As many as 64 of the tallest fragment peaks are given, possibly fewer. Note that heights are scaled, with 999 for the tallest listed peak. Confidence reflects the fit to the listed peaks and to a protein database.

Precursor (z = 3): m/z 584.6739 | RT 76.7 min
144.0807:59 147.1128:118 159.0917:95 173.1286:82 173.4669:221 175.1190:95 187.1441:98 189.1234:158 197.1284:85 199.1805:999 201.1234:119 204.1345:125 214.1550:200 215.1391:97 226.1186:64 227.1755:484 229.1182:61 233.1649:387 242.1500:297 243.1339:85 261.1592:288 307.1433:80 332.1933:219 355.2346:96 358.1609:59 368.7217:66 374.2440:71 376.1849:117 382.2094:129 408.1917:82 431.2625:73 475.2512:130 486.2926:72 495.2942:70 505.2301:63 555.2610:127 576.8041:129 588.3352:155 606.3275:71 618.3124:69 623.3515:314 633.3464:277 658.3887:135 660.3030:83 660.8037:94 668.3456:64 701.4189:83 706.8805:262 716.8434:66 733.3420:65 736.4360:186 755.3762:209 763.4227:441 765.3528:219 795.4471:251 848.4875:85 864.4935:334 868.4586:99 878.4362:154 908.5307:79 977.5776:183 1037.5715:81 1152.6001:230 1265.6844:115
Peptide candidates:
- IILFIDEIHNLVGAGK [confident]
PTMs: none
Formula: C82H134N20O22
Intensity explained: 42%
Stretches of unproven order: N10-L11, G13-A14
Peak assignments: 147.1128: y1 | 199.1805: a2 | 204.1345: y2 | 227.1755: b2 | 332.1933: y4 | 358.1609: int. IDE | 374.2440: int. ILF | 376.1849: int. FID | 431.2625: y5 | 505.2301: int. FIDE | 576.8041: y11(2+) | 633.3464: y12(2+) | 658.3887: y7 | 706.8805: y13(2+) | 763.4227: y14(2+) | 795.4471: y8 | 908.5307: y9 | 1037.5715: y10 | 1152.6001: y11 | 1265.6844: y12

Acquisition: Sample conditions: organism: mouse gut microbiome with Escherichia coli spike-in; material: feces peptides spiked with E. coli peptides; treatment: 13C-labeled E. coli peptide spike-in; dose: 2 atom% 13C. Cleavage enzyme: trypsin. How were the spectra acquired? On Orbitrap Fusion, using HCD.